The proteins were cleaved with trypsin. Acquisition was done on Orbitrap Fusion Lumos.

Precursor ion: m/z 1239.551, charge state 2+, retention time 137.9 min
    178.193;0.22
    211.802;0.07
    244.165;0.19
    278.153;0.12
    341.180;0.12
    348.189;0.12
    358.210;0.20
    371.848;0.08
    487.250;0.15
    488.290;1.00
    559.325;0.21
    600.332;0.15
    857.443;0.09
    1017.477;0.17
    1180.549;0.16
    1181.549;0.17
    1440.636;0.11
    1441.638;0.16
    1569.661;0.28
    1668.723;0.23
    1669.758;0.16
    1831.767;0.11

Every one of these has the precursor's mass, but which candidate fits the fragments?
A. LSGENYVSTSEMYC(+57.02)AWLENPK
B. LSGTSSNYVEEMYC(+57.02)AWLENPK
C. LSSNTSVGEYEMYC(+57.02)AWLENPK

B, i.e. LSGTSSNYVEEMYC(+57.02)AWLENPK. Looking at matched b and y ions, we get 8 for A, 11 for B and 8 for C.

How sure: 99%
Interpreted peaks: 244.17 y2, 341.18 b4-H2O, 358.21 y3, 487.25 y4, 600.33 y5, 857.44 y7, 1017.48 y8, 1180.55 y9, 1181.55 y9 iso1, 1440.64 y11, 1441.64 y11 iso1, 1569.66 y12, 1668.72 y13, 1831.77 y14